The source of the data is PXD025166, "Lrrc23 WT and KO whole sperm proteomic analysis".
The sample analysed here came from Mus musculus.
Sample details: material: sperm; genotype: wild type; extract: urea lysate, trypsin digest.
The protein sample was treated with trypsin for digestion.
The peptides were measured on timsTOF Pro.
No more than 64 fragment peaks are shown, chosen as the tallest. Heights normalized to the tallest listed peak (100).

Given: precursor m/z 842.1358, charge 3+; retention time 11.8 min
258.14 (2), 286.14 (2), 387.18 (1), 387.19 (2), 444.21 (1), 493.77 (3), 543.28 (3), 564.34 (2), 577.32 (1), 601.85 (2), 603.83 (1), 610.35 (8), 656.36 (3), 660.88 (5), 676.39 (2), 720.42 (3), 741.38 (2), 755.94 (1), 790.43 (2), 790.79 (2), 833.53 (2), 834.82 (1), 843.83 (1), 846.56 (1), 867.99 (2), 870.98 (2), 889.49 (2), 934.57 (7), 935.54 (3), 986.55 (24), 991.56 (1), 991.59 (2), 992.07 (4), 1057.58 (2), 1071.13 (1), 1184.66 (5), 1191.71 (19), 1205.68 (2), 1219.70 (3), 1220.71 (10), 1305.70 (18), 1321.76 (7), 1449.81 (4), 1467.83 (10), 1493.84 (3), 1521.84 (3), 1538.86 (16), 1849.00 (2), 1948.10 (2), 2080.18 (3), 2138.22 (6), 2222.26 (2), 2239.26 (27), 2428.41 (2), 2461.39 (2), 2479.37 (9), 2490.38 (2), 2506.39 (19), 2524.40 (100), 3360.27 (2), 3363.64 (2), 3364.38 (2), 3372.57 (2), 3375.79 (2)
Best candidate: [+57.0215]-VETGVLKPGMVVTVAPVNVTTEVK
Match confidence: 90%
Alternatives: -
Mods: carbamidomethylation on the N-terminus
Formula: C112H194N28O35S
Calculated mass: 2523.3982 Da
Mass error: -5.0 ppm
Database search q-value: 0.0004
Measured neutral mass: 2523.386 Da
Stretches of unproven order: P8-V14, T20-K24
Peak labels:
  258.14 a2
  286.14 b2
  387.19 b3
  444.21 b4
  493.77 y9^2+
  543.28 b5
  577.32 y5
  656.36 b6
  676.39 y6
  790.43 y7
  867.99 b17^2+
  870.98 y17^2+
  889.49 y8
  986.55 y9
  991.56 y19^2+
  1057.58 y10
  1184.66 y23^2+
  1449.81 b14-H2O
  1467.83 b14
  1521.84 b15-NH3
  1538.86 b15
  1849.00 b18
  1948.10 b19
  2138.22 y21
  2222.26 y22-NH3
  2239.26 y22
  2524.40 parent